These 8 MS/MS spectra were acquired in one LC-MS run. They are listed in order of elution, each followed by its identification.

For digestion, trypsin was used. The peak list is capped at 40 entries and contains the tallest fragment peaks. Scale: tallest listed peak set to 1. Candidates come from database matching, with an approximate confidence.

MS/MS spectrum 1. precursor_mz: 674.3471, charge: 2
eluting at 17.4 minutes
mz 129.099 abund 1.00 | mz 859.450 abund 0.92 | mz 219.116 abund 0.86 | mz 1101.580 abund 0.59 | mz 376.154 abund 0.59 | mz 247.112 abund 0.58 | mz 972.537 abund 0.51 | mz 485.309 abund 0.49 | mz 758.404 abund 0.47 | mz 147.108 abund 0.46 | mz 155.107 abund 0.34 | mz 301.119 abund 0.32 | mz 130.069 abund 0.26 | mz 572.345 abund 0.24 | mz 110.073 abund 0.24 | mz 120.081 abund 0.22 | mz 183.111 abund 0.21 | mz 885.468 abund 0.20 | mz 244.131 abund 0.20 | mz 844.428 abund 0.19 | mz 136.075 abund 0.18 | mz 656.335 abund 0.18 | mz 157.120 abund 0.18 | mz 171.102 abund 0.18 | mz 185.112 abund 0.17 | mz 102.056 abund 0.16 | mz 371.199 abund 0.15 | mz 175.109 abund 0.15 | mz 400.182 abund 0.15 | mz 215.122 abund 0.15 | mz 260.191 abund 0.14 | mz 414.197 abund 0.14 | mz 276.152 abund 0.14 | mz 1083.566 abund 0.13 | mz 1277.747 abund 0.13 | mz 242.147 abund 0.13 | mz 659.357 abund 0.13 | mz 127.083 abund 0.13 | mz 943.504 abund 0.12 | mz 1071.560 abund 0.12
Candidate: M(+15.99)VEITGESPGALK 99%
Monoisotopic mass: 1346.6752 Da; Precursor error: +3.3 ppm; Matched intensity: 49%; Order not fixed by the main ion series: M1-V2, G6-E7, P9-K13
Interpreted peaks:
mz 129.099 abund 1.00 unknown | mz 859.450 abund 0.92 y9 | mz 219.116 abund 0.86 a2 | mz 1101.580 abund 0.59 y11 | mz 376.154 abund 0.59 b3 | mz 247.112 abund 0.58 b2 | mz 972.537 abund 0.51 y10 | mz 485.309 abund 0.49 y5 | mz 758.404 abund 0.47 y8 | mz 147.108 abund 0.46 unknown | mz 155.107 abund 0.34 unknown | mz 301.119 abund 0.32 unknown | mz 130.069 abund 0.26 unknown | mz 572.345 abund 0.24 y6 | mz 110.073 abund 0.24 unknown | mz 120.081 abund 0.22 unknown | mz 183.111 abund 0.21 b2-CH4SO | mz 885.468 abund 0.20 unknown | mz 244.131 abund 0.20 unknown | mz 844.428 abund 0.19 unknown | mz 136.075 abund 0.18 unknown | mz 656.335 abund 0.18 unknown | mz 157.120 abund 0.18 unknown | mz 171.102 abund 0.18 unknown | mz 185.112 abund 0.17 unknown | mz 102.056 abund 0.16 Imm-E | mz 371.199 abund 0.15 unknown | mz 175.109 abund 0.15 unknown | mz 400.182 abund 0.15 unknown | mz 215.122 abund 0.15 unknown | mz 260.191 abund 0.14 unknown | mz 414.197 abund 0.14 unknown | mz 276.152 abund 0.14 unknown | mz 1083.566 abund 0.13 y11-H2O | mz 1277.747 abund 0.13 unknown | mz 242.147 abund 0.13 unknown | mz 659.357 abund 0.13 unknown | mz 127.083 abund 0.13 unknown | mz 943.504 abund 0.12 unknown | mz 1071.560 abund 0.12 unknown

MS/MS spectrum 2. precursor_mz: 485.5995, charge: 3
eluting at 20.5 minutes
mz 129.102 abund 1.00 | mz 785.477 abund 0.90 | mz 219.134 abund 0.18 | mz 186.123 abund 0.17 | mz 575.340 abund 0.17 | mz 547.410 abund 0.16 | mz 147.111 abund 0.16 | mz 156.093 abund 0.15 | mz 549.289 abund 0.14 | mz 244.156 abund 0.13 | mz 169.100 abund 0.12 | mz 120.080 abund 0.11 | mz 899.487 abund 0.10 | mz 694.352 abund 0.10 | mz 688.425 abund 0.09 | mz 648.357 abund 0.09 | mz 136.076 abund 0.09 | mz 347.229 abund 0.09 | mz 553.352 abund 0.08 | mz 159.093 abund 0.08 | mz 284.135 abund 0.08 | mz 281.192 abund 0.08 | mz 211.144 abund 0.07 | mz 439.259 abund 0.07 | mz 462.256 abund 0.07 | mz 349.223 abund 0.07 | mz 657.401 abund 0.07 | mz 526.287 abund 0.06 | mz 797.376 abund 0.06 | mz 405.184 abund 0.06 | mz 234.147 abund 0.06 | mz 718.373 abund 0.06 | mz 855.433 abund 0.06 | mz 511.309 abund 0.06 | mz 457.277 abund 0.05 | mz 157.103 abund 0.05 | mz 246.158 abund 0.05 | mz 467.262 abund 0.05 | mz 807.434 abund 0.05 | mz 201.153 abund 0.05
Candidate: VLHDTQLVSDLSK 90%
Monoisotopic mass: 1453.7777 Da; Precursor error: -0.7 ppm; Matched intensity: 33%; Order not fixed by the main ion series: V1-Q6
Interpreted peaks:
mz 129.102 abund 1.00 y1-H2O | mz 785.477 abund 0.90 unknown | mz 219.134 abund 0.18 unknown | mz 186.123 abund 0.17 unknown | mz 575.340 abund 0.17 unknown | mz 547.410 abund 0.16 unknown | mz 147.111 abund 0.16 y1 | mz 156.093 abund 0.15 unknown | mz 549.289 abund 0.14 y5 | mz 244.156 abund 0.13 unknown | mz 169.100 abund 0.12 unknown | mz 120.080 abund 0.11 unknown | mz 899.487 abund 0.10 unknown | mz 694.352 abund 0.10 b6 | mz 688.425 abund 0.09 unknown | mz 648.357 abund 0.09 y6 | mz 136.076 abund 0.09 unknown | mz 347.229 abund 0.09 y3 | mz 553.352 abund 0.08 unknown | mz 159.093 abund 0.08 unknown | mz 284.135 abund 0.08 unknown | mz 281.192 abund 0.08 unknown | mz 211.144 abund 0.07 unknown | mz 439.259 abund 0.07 unknown | mz 462.256 abund 0.07 y4 | mz 349.223 abund 0.07 unknown | mz 657.401 abund 0.07 unknown | mz 526.287 abund 0.06 unknown | mz 797.376 abund 0.06 unknown | mz 405.184 abund 0.06 unknown | mz 234.147 abund 0.06 y2 | mz 718.373 abund 0.06 unknown | mz 855.433 abund 0.06 unknown | mz 511.309 abund 0.06 unknown | mz 457.277 abund 0.05 unknown | mz 157.103 abund 0.05 unknown | mz 246.158 abund 0.05 unknown | mz 467.262 abund 0.05 unknown | mz 807.434 abund 0.05 b7 | mz 201.153 abund 0.05 unknown

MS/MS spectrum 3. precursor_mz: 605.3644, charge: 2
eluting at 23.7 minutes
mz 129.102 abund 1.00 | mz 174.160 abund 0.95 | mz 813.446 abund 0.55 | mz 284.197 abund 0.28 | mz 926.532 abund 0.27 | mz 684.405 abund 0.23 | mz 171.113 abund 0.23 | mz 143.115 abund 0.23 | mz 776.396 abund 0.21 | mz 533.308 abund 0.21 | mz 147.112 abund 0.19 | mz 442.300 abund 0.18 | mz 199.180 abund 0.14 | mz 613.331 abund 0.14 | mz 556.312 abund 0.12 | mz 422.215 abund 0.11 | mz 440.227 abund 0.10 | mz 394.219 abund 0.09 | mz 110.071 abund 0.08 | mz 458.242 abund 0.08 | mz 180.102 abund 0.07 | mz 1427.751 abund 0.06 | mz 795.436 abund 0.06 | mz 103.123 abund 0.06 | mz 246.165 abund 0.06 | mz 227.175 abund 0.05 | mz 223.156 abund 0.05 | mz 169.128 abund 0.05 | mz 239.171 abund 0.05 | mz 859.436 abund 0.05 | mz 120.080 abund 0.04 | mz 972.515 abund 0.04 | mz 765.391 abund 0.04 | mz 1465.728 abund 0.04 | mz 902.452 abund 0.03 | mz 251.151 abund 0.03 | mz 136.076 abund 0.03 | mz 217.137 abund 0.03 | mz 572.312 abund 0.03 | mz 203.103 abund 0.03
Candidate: AVLIEGNAPVVK 99%
Monoisotopic mass: 1208.7129 Da; Precursor error: +1.1 ppm; Matched intensity: 48%; Order not fixed by the main ion series: A1-V2, G6-A8, P9-V11
Interpreted peaks:
mz 129.102 abund 1.00 y1-H2O | mz 174.160 abund 0.95 unknown | mz 813.446 abund 0.55 y8 | mz 284.197 abund 0.28 b3 | mz 926.532 abund 0.27 y9 | mz 684.405 abund 0.23 y7 | mz 171.113 abund 0.23 b2 | mz 143.115 abund 0.23 unknown | mz 776.396 abund 0.21 unknown | mz 533.308 abund 0.21 unknown | mz 147.112 abund 0.19 y1 | mz 442.300 abund 0.18 y4 | mz 199.180 abund 0.14 unknown | mz 613.331 abund 0.14 unknown | mz 556.312 abund 0.12 unknown | mz 422.215 abund 0.11 unknown | mz 440.227 abund 0.10 unknown | mz 394.219 abund 0.09 unknown | mz 110.071 abund 0.08 unknown | mz 458.242 abund 0.08 unknown | mz 180.102 abund 0.07 unknown | mz 1427.751 abund 0.06 unknown | mz 795.436 abund 0.06 y8-H2O | mz 103.123 abund 0.06 unknown | mz 246.165 abund 0.06 unknown | mz 227.175 abund 0.05 unknown | mz 223.156 abund 0.05 unknown | mz 169.128 abund 0.05 unknown | mz 239.171 abund 0.05 unknown | mz 859.436 abund 0.05 unknown | mz 120.080 abund 0.04 unknown | mz 972.515 abund 0.04 unknown | mz 765.391 abund 0.04 unknown | mz 1465.728 abund 0.04 unknown | mz 902.452 abund 0.03 unknown | mz 251.151 abund 0.03 unknown | mz 136.076 abund 0.03 unknown | mz 217.137 abund 0.03 unknown | mz 572.312 abund 0.03 unknown | mz 203.103 abund 0.03 unknown

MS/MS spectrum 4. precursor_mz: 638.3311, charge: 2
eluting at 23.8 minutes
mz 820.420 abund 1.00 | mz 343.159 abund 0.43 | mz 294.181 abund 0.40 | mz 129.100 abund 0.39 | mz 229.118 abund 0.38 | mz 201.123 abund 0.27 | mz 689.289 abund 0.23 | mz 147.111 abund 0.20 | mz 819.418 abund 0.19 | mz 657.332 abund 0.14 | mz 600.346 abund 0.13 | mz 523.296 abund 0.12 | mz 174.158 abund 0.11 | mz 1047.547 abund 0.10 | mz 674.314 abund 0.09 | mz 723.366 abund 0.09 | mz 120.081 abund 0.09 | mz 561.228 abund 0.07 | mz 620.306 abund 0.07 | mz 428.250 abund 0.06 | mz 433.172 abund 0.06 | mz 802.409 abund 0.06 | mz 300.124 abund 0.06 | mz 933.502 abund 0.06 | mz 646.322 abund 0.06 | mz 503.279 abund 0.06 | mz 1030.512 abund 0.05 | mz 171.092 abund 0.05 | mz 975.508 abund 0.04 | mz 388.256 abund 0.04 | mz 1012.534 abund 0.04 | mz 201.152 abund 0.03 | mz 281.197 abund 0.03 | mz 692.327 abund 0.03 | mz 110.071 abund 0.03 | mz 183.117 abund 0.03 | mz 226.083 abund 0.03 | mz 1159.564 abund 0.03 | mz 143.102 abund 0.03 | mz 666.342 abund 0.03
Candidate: VENLPGYDQLK 99%
Monoisotopic mass: 1274.6507 Da; Precursor error: -2.4 ppm; Matched intensity: 63%; Order not fixed by the main ion series: V1-E2, Q9-L10
Interpreted peaks:
mz 820.420 abund 1.00 y7 | mz 343.159 abund 0.43 b3 | mz 294.181 abund 0.40 unknown | mz 129.100 abund 0.39 y1-H2O | mz 229.118 abund 0.38 b2 | mz 201.123 abund 0.27 a2 | mz 689.289 abund 0.23 unknown | mz 147.111 abund 0.20 y1 | mz 819.418 abund 0.19 unknown | mz 657.332 abund 0.14 unknown | mz 600.346 abund 0.13 unknown | mz 523.296 abund 0.12 unknown | mz 174.158 abund 0.11 unknown | mz 1047.547 abund 0.10 y9 | mz 674.314 abund 0.09 internal-PGYDQL | mz 723.366 abund 0.09 y6 | mz 120.081 abund 0.09 unknown | mz 561.228 abund 0.07 internal-PGYDQ | mz 620.306 abund 0.07 unknown | mz 428.250 abund 0.06 unknown | mz 433.172 abund 0.06 internal-PGYD | mz 802.409 abund 0.06 y7-H2O | mz 300.124 abund 0.06 unknown | mz 933.502 abund 0.06 y8 | mz 646.322 abund 0.06 unknown | mz 503.279 abund 0.06 y4 | mz 1030.512 abund 0.05 y9-NH3 | mz 171.092 abund 0.05 unknown | mz 975.508 abund 0.04 unknown | mz 388.256 abund 0.04 y3 | mz 1012.534 abund 0.04 unknown | mz 201.152 abund 0.03 unknown | mz 281.197 abund 0.03 unknown | mz 692.327 abund 0.03 unknown | mz 110.071 abund 0.03 unknown | mz 183.117 abund 0.03 unknown | mz 226.083 abund 0.03 unknown | mz 1159.564 abund 0.03 y10-NH3 | mz 143.102 abund 0.03 unknown | mz 666.342 abund 0.03 y5

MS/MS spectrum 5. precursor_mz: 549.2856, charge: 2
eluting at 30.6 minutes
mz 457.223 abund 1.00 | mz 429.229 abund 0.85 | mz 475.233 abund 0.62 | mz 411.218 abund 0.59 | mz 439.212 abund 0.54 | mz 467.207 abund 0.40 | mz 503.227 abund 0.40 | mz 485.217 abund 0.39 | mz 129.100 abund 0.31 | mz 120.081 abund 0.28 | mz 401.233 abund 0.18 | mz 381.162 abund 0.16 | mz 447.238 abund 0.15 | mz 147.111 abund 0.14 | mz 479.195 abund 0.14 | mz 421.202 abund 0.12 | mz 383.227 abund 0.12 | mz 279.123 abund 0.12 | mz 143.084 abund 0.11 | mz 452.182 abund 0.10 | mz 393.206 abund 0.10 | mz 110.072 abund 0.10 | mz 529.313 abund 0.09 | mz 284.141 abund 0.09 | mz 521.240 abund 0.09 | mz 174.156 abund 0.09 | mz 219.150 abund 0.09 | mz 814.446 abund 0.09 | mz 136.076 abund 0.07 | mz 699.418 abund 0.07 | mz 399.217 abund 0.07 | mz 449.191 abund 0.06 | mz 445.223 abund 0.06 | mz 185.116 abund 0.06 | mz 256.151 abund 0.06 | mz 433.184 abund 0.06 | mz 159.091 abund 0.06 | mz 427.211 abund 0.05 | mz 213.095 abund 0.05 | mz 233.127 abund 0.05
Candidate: EGPDAVVPWK 90%
Monoisotopic mass: 1096.5553 Da; Precursor error: +1.2 ppm; Matched intensity: 7%; Order not fixed by the main ion series: E1-P3, A5-V6, V7-W9
Interpreted peaks:
mz 457.223 abund 1.00 unknown | mz 429.229 abund 0.85 unknown | mz 475.233 abund 0.62 unknown | mz 411.218 abund 0.59 unknown | mz 439.212 abund 0.54 unknown | mz 467.207 abund 0.40 unknown | mz 503.227 abund 0.40 unknown | mz 485.217 abund 0.39 unknown | mz 129.100 abund 0.31 unknown | mz 120.081 abund 0.28 unknown | mz 401.233 abund 0.18 unknown | mz 381.162 abund 0.16 unknown | mz 447.238 abund 0.15 unknown | mz 147.111 abund 0.14 y1 | mz 479.195 abund 0.14 unknown | mz 421.202 abund 0.12 unknown | mz 383.227 abund 0.12 unknown | mz 279.123 abund 0.12 unknown | mz 143.084 abund 0.11 unknown | mz 452.182 abund 0.10 b5-H2O | mz 393.206 abund 0.10 unknown | mz 110.072 abund 0.10 unknown | mz 529.313 abund 0.09 y4 | mz 284.141 abund 0.09 unknown | mz 521.240 abund 0.09 unknown | mz 174.156 abund 0.09 unknown | mz 219.150 abund 0.09 unknown | mz 814.446 abund 0.09 y7 | mz 136.076 abund 0.07 unknown | mz 699.418 abund 0.07 y6 | mz 399.217 abund 0.07 y7-NH3++ | mz 449.191 abund 0.06 unknown | mz 445.223 abund 0.06 unknown | mz 185.116 abund 0.06 unknown | mz 256.151 abund 0.06 unknown | mz 433.184 abund 0.06 unknown | mz 159.091 abund 0.06 Imm-W | mz 427.211 abund 0.05 unknown | mz 213.095 abund 0.05 unknown | mz 233.127 abund 0.05 unknown

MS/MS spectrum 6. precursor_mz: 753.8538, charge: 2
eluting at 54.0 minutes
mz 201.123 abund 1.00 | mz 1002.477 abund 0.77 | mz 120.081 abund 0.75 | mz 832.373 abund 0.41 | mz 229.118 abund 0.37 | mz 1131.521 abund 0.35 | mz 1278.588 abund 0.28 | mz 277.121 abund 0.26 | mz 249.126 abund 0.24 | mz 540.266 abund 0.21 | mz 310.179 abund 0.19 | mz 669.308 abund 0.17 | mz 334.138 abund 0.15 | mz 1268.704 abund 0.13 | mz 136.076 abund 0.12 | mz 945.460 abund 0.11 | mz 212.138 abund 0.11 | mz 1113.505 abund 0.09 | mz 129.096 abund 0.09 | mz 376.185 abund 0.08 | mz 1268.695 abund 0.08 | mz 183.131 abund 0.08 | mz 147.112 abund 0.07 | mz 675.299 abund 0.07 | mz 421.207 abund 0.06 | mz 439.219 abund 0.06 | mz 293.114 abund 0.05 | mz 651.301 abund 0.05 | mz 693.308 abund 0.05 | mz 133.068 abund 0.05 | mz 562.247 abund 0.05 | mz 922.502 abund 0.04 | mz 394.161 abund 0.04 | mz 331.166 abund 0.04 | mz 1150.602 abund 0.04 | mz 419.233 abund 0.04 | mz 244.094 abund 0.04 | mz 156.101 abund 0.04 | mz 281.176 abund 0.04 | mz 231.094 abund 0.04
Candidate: DIFEGLYETEYK 99%
Monoisotopic mass: 1505.6926 Da; Precursor error: +0.3 ppm; Matched intensity: 82%; Order not fixed by the main ion series: D1-I2
Interpreted peaks:
mz 201.123 abund 1.00 a2 | mz 1002.477 abund 0.77 y8 | mz 120.081 abund 0.75 Imm-F | mz 832.373 abund 0.41 y6 | mz 229.118 abund 0.37 b2 | mz 1131.521 abund 0.35 y9 | mz 1278.588 abund 0.28 y10 | mz 277.121 abund 0.26 internal-FE | mz 249.126 abund 0.24 unknown | mz 540.266 abund 0.21 y4 | mz 310.179 abund 0.19 y2 | mz 669.308 abund 0.17 y5 | mz 334.138 abund 0.15 internal-FEG | mz 1268.704 abund 0.13 unknown | mz 136.076 abund 0.12 Imm-Y | mz 945.460 abund 0.11 y7 | mz 212.138 abund 0.11 unknown | mz 1113.505 abund 0.09 y9-H2O | mz 129.096 abund 0.09 unknown | mz 376.185 abund 0.08 b3 | mz 1268.695 abund 0.08 unknown | mz 183.131 abund 0.08 unknown | mz 147.112 abund 0.07 y1 | mz 675.299 abund 0.07 unknown | mz 421.207 abund 0.06 y3-H2O | mz 439.219 abund 0.06 y3 | mz 293.114 abund 0.05 internal-YE | mz 651.301 abund 0.05 y5-H2O | mz 693.308 abund 0.05 unknown | mz 133.068 abund 0.05 unknown | mz 562.247 abund 0.05 b5 | mz 922.502 abund 0.04 unknown | mz 394.161 abund 0.04 internal-YET | mz 331.166 abund 0.04 unknown | mz 1150.602 abund 0.04 unknown | mz 419.233 abund 0.04 unknown | mz 244.094 abund 0.04 unknown | mz 156.101 abund 0.04 unknown | mz 281.176 abund 0.04 unknown | mz 231.094 abund 0.04 unknown

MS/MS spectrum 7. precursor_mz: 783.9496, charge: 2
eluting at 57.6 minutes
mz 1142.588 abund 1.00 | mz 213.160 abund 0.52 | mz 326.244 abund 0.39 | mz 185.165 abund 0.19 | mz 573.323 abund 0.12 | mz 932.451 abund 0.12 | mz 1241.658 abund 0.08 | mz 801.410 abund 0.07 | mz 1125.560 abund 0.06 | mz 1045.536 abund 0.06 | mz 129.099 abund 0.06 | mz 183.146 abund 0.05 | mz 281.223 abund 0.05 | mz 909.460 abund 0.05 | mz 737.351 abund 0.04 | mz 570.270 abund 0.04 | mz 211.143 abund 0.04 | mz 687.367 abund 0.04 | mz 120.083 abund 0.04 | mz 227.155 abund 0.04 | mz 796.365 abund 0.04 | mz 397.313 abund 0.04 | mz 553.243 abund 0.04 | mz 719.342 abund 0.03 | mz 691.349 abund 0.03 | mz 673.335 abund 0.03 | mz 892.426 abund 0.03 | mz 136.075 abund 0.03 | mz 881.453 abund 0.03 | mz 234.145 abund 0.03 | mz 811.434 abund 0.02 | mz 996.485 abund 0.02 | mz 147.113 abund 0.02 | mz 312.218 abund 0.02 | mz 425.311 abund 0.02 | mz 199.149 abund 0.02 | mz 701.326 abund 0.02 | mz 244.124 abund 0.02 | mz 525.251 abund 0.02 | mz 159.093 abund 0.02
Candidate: VLLVPLMNNPELSK 99%
Monoisotopic mass: 1565.8851 Da; Precursor error: -0.3 ppm; Matched intensity: 78%; Order not fixed by the main ion series: V1-L2, P10-L12
Interpreted peaks:
mz 1142.588 abund 1.00 y10 | mz 213.160 abund 0.52 b2 | mz 326.244 abund 0.39 b3 | mz 185.165 abund 0.19 a2 | mz 573.323 abund 0.12 y5 | mz 932.451 abund 0.12 y8 | mz 1241.658 abund 0.08 y11 | mz 801.410 abund 0.07 y7 | mz 1125.560 abund 0.06 y10-NH3 | mz 1045.536 abund 0.06 y9 | mz 129.099 abund 0.06 unknown | mz 183.146 abund 0.05 unknown | mz 281.223 abund 0.05 unknown | mz 909.460 abund 0.05 unknown | mz 737.351 abund 0.04 unknown | mz 570.270 abund 0.04 internal-PLMNN | mz 211.143 abund 0.04 internal-PL | mz 687.367 abund 0.04 y6 | mz 120.083 abund 0.04 unknown | mz 227.155 abund 0.04 unknown | mz 796.365 abund 0.04 unknown | mz 397.313 abund 0.04 unknown | mz 553.243 abund 0.04 unknown | mz 719.342 abund 0.03 unknown | mz 691.349 abund 0.03 unknown | mz 673.335 abund 0.03 unknown | mz 892.426 abund 0.03 unknown | mz 136.075 abund 0.03 unknown | mz 881.453 abund 0.03 unknown | mz 234.145 abund 0.03 y2 | mz 811.434 abund 0.02 unknown | mz 996.485 abund 0.02 unknown | mz 147.113 abund 0.02 y1 | mz 312.218 abund 0.02 unknown | mz 425.311 abund 0.02 b4 | mz 199.149 abund 0.02 unknown | mz 701.326 abund 0.02 unknown | mz 244.124 abund 0.02 unknown | mz 525.251 abund 0.02 unknown | mz 159.093 abund 0.02 unknown

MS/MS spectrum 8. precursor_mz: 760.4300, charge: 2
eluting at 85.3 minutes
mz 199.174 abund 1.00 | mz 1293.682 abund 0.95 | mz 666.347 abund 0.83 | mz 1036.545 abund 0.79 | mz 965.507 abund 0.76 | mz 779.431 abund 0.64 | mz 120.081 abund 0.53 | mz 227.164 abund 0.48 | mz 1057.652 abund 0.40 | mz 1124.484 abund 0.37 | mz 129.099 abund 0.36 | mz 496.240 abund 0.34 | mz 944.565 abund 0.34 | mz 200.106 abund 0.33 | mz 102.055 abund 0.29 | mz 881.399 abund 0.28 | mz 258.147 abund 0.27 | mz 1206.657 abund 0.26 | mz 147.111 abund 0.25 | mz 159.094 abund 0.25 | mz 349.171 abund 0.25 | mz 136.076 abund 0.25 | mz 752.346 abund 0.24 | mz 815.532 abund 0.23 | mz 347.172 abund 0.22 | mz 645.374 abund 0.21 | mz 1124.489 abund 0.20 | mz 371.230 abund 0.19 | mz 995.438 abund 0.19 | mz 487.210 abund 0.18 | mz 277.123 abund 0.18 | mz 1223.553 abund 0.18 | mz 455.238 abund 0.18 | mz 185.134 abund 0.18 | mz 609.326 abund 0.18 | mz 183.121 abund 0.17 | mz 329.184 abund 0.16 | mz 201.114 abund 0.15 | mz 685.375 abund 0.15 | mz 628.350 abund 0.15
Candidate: ILSGLAWLGLFSDK 99%
Monoisotopic mass: 1518.8446 Da; Precursor error: +0.5 ppm; Matched intensity: 49%; Order not fixed by the main ion series: S12-D13
Interpreted peaks:
mz 199.174 abund 1.00 unknown | mz 1293.682 abund 0.95 y12 | mz 666.347 abund 0.83 y6 | mz 1036.545 abund 0.79 y9 | mz 965.507 abund 0.76 y8 | mz 779.431 abund 0.64 y7 | mz 120.081 abund 0.53 Imm-F | mz 227.164 abund 0.48 unknown | mz 1057.652 abund 0.40 unknown | mz 1124.484 abund 0.37 unknown | mz 129.099 abund 0.36 unknown | mz 496.240 abund 0.34 y4 | mz 944.565 abund 0.34 unknown | mz 200.106 abund 0.33 unknown | mz 102.055 abund 0.29 unknown | mz 881.399 abund 0.28 unknown | mz 258.147 abund 0.27 internal-LSG | mz 1206.657 abund 0.26 y11 | mz 147.111 abund 0.25 y1 | mz 159.094 abund 0.25 Imm-W | mz 349.171 abund 0.25 y3 | mz 136.076 abund 0.25 unknown | mz 752.346 abund 0.24 unknown | mz 815.532 abund 0.23 unknown | mz 347.172 abund 0.22 unknown | mz 645.374 abund 0.21 unknown | mz 1124.489 abund 0.20 unknown | mz 371.230 abund 0.19 b4 | mz 995.438 abund 0.19 unknown | mz 487.210 abund 0.18 unknown | mz 277.123 abund 0.18 unknown | mz 1223.553 abund 0.18 unknown | mz 455.238 abund 0.18 unknown | mz 185.134 abund 0.18 unknown | mz 609.326 abund 0.18 y5 | mz 183.121 abund 0.17 unknown | mz 329.184 abund 0.16 internal-SGLA | mz 201.114 abund 0.15 unknown | mz 685.375 abund 0.15 unknown | mz 628.350 abund 0.15 unknown